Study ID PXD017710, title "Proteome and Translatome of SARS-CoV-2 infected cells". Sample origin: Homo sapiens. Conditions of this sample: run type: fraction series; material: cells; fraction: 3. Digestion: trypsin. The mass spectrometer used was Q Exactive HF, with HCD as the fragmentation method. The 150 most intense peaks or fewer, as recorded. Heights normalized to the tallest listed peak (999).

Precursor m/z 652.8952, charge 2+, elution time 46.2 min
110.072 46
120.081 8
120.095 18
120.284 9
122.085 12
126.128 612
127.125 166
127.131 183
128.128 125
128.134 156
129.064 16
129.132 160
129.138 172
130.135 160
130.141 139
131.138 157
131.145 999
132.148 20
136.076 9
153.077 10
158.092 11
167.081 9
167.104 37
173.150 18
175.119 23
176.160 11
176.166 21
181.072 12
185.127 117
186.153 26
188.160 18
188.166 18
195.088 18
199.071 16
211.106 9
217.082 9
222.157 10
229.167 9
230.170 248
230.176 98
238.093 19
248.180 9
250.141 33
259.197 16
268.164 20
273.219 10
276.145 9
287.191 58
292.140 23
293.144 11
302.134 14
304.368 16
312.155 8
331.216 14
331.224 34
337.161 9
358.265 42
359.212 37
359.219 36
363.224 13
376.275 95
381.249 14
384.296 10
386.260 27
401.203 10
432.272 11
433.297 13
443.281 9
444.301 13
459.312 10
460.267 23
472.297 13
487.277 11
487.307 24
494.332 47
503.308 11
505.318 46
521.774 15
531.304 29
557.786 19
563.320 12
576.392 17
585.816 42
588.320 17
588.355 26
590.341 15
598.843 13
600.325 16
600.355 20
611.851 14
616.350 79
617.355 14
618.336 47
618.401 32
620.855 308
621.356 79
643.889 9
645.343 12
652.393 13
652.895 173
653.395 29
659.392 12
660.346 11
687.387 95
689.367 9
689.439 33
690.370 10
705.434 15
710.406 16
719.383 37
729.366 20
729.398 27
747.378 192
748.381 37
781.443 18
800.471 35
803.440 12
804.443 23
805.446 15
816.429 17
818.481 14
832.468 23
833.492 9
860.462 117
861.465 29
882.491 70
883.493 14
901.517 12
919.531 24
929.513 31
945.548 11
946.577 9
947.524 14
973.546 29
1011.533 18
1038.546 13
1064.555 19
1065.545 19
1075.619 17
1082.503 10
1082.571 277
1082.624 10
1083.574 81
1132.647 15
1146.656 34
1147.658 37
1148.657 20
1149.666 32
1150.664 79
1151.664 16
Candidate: [TMT6plex]-GVTEAIEK[TMT6plex]
Certainty: confident, 99%
Lower-ranked matches: -
Error: +0.4 ppm
Matched intensity: 57%
Backbone bonds with an ion: 7 of 7
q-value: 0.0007
Observed mass: 1303.776 Da
Assignments: {"376.28": "y1", "505.32": "y2", "618.40": "y3", "689.44": "y4", "818.48": "y5", "919.53": "y6", "460.27": "y6++", "287.19": "b1", "386.26": "b2", "487.31": "b3", "616.35": "b4", "687.39": "b5", "800.47": "b6", "929.51": "b7", "901.52": "y6-H2O", "259.20": "a1", "358.27": "a2", "459.31": "a3", "588.36": "a4", "659.39": "a5", "643.89": "prec-H2O++", "652.90": "prec++", "230.17": "cleaved tag", "126.13": "tag reporter", "127.13": "tag reporter", "127.13": "tag reporter", "128.13": "tag reporter", "128.13": "tag reporter", "129.13": "tag reporter", "129.14": "tag reporter", "130.14": "tag reporter", "130.14": "tag reporter", "131.14": "tag reporter", "131.15": "tag reporter", "132.15": "tag reporter iso1", "617.36": "b4 iso1", "653.40": "prec++ iso1"}